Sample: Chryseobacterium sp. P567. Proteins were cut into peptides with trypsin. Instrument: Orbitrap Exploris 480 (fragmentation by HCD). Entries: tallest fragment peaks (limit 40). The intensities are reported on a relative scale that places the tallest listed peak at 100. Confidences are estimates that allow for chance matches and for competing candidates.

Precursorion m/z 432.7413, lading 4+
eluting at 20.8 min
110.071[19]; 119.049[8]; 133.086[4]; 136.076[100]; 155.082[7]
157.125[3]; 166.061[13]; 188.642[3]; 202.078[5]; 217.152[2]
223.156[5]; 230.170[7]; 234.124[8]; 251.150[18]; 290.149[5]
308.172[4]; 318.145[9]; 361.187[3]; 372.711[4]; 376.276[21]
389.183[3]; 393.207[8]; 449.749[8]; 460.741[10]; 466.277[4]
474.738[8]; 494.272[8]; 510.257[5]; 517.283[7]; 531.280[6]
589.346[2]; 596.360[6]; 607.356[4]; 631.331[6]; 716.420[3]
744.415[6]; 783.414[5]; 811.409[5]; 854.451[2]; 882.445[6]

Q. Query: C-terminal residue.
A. Lysine [K].

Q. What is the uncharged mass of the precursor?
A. The calculation (m/z − 1.00728) × 4 returns 1726.936 Da.

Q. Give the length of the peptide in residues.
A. Length: 14 residues.

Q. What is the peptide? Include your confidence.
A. IHGLSVHPGYAYGK[+229.1629]
Match confidence: secure, 99%

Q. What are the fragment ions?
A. imm(H) 110.07; imm(Y) 136.08; PG internal 155.08; y1^2 188.64; y2^2 217.15; a2 223.16; cleaved tag 230.17; b2 251.15; b3 308.17; PGY internal 318.15; b7^2 372.71; y1 376.28; PGYA internal 389.18; b9^2 449.75; b10^2 531.28; b6-H2O 589.35; y3 596.36; b6 607.36; a7 716.42; b7 744.42

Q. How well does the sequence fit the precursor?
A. Taking 432.7412 as the calculated m/z, the error equals +0.2 ppm.

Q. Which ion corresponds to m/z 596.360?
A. The peak at m/z 596.360 is y3: the last 3 residues (YGK), charge 1+.